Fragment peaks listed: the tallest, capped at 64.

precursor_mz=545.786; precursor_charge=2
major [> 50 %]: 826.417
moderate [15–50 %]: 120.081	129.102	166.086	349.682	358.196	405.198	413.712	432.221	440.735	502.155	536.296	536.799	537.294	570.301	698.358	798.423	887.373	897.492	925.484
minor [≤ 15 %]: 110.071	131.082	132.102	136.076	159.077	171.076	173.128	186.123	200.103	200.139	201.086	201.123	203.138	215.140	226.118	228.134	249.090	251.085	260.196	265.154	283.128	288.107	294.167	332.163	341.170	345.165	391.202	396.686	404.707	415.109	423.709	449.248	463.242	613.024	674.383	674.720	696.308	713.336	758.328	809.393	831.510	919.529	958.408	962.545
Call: LDRGQQQVF
Match confidence: 98%
Backbone bonds with an ion: 4 of 8; Protein match: Trifunctional enzyme subunit alpha, mitochondrial (HADHA, P40939); Protein positions: 397-405; Organism: Homo sapiens; Measured neutral mass: 1089.557 Da; Stretches of unproven order: L1-Q5
Annotated peaks:
m/z 120.08: imm. F
m/z 166.09: y1
m/z 201.12: a2
m/z 265.15: y2
m/z 341.17: b6-NH3++
m/z 349.68: b6++
m/z 404.71: b7-H2O++
m/z 405.20: b7-NH3++
m/z 413.71: b7++
m/z 463.24: b8++
m/z 570.30: b5
m/z 698.36: b6
m/z 798.42: a7
m/z 809.39: b7-NH3
m/z 826.42: b7
m/z 897.49: a8
m/z 925.48: b8

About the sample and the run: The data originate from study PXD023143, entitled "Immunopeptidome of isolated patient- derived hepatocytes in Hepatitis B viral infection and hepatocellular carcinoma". The material is from Homo sapiens. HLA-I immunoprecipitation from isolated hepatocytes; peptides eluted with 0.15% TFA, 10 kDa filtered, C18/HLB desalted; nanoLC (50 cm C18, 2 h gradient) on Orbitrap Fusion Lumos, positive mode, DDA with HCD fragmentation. The peptides were not produced by a protease digestion step. Instrument used: Orbitrap Fusion Lumos. Fragmentation used: HCD.